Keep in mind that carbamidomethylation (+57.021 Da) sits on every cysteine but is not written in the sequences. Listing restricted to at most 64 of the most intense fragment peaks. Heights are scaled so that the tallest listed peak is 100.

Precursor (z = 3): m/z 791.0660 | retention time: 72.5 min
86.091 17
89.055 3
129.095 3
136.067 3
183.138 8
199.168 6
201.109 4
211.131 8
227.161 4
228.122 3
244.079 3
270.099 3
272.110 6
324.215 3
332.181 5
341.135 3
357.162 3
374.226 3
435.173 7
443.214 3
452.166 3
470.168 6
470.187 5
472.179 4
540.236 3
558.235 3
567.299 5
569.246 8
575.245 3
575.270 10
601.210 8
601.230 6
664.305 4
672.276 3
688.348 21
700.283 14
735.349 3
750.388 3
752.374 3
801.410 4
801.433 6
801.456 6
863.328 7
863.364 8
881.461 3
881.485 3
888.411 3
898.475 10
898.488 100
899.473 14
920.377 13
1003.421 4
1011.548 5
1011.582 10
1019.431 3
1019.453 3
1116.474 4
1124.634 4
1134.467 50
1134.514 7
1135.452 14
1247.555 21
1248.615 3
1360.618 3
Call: MKNSYGLSAFLETKPKEYHK (0.60)
Peak assignments:
m/z 898.475: b16(2+)
m/z 801.433: y6
m/z 443.214: b4-H2O
m/z 357.162: b3-NH3

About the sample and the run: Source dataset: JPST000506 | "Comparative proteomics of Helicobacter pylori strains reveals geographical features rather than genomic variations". Sample details: organism: Helicobacter pylori. The digesting enzyme was trypsin.